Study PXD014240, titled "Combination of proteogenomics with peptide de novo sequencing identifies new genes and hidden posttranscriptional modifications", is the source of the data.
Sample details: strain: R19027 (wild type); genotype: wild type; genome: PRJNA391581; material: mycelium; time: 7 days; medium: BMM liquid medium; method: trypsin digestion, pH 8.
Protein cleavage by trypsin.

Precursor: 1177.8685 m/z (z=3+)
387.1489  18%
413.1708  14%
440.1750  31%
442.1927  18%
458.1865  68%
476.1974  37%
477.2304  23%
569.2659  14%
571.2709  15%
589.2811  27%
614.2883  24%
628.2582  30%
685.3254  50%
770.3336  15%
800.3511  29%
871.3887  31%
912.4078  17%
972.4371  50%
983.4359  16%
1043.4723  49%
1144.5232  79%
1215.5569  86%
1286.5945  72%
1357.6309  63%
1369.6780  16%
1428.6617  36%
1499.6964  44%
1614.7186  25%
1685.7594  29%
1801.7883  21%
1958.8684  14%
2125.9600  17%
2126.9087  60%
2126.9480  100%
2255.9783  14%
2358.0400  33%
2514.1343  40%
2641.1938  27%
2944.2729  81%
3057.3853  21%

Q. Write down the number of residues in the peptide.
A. A total of 40 residues.

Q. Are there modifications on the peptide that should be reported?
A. No, nothing to report.

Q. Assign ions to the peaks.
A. y5 (477.23), y6 +H (614.29), y7 +A (685.33), y8 +D (800.35), y9 +A (871.39), y10 +T (972.44), y11 +A (1043.47), y12 +T (1144.52), y13 +A (1215.56), y14 +A (1286.59), y15 +A (1357.63), y16 +A (1428.66), y17 +A (1499.70), y18 +D (1614.72), y19 +A (1685.76), y22 +SAD (1958.87), y24 +PA (2126.95), y25 +E (2255.98), y30 (2641.19), b5 (476.20), b6 +I (589.28), b4-H2O (387.15), b5-H2O (458.19), b6-H2O (571.27), internal PASAD (442.19)

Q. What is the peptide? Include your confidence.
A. DTSTAIGSGTGAGVTEPASADADAAAAATATADAHGSDAK
Confidence: near certain